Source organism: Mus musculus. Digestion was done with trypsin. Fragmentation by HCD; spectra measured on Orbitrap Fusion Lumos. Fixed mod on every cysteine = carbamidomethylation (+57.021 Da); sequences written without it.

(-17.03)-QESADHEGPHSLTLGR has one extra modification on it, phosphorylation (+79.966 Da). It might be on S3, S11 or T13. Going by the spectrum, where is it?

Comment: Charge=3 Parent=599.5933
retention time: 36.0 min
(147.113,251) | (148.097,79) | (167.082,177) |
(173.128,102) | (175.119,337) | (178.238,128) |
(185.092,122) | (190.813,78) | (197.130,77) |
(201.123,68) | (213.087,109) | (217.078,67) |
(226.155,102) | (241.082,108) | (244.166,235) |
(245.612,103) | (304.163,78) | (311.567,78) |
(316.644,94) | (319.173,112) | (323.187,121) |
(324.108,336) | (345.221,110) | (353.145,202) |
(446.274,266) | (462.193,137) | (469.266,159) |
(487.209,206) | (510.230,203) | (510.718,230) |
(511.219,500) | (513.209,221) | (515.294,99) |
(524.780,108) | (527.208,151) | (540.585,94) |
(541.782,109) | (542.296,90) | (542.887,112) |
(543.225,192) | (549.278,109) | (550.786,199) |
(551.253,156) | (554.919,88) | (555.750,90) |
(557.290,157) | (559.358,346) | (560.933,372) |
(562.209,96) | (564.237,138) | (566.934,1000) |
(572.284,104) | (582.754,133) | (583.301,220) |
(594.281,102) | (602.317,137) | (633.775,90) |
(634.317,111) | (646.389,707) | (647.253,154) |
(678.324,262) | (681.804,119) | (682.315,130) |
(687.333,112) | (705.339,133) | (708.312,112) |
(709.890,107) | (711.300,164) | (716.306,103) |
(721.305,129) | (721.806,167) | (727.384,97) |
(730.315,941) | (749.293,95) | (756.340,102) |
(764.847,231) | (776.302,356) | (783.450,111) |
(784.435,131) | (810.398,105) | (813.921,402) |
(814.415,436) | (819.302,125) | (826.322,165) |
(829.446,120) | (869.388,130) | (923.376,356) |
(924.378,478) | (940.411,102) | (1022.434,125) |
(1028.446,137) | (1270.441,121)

The location is S3: (-17.03)-QES(+79.97)ADHEGPHSLTLGR. When tested against y9²⁺ at 469.266, y11²⁺ at 602.317 and y6 at 646.389, the placement at S3 holds and the placement at S11 does not. Evidence: y4 at 446.274, y5 at 559.358 and y6 at 646.389. Fits S3. Does not fit T13.

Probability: 0.99
Ion assignments:
175.119: y1
345.221: y3
446.274: y4
559.358: y5
646.389: y6
783.450: y7
469.266: y9²⁺
602.317: y11²⁺
241.082: b2
524.780: y10-H2O²⁺
819.302: b8-H3PO4
527.208: b10-H3PO4²⁺
213.087: a2
566.934: parent-H3PO4³⁺